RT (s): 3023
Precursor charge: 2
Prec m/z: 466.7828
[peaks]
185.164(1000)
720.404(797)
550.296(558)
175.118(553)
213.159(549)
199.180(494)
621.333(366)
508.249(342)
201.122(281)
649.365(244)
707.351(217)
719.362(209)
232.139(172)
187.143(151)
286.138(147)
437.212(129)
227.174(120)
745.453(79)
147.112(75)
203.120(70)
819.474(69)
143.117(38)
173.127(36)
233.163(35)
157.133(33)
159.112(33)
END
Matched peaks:
| m/z | ion |
|---|---|
| 175.118 | y(1) +R |
| 232.139 | y(2) +G |
| 508.249 | y(4) +FE |
| 621.333 | y(5) +L |
| 720.404 | y(6) +V |
| 819.474 | y(7) +V |
| 213.159 | b(2) +IV |
| 185.164 | a(2) |
Rank 1: IVVLFEGR, probability 99%
Modified residues: none
Formula: C44H73N11O11
Intensity explained: 57%

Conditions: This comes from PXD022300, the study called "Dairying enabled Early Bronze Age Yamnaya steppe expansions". The sample: organism: Homo sapiens; material: dental calculus (ancient). Digestion was done with trypsin. Recorded on Q Exactive HF.